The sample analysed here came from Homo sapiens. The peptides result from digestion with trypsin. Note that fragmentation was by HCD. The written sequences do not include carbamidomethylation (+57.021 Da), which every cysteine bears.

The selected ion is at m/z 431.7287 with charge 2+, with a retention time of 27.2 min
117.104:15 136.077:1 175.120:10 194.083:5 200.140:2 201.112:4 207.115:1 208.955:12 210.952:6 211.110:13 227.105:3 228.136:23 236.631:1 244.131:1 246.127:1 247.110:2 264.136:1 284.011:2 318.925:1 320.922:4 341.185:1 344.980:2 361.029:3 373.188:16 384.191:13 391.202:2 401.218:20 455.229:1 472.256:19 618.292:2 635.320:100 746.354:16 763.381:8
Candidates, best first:
1. VQYAPER, probability 99%
Modifications: none | Monoisotopic mass: 861.4345 Da | Precursor error: +9.7 ppm | Intensity explained: 80% | Bonds covered: 5 of 6 | Protein match: Beta-arrestin-1 (ARRB1, P49407) | Location: 171-177 | Stretches of unproven order: P5-E6
Fragment assignments: 136.077 Y immonium, 175.120 y1, 200.140 a2, 211.110 b2-NH3, 227.105 int. PE, 228.136 b2, 236.631 y4^2+, 373.188 b3-H2O, 384.191 y3-NH3, 391.202 b3, 401.218 y3, 455.229 y4-NH3, 472.256 y4, 618.292 y5-NH3, 635.320 y5, 746.354 y6-NH3, 763.381 y6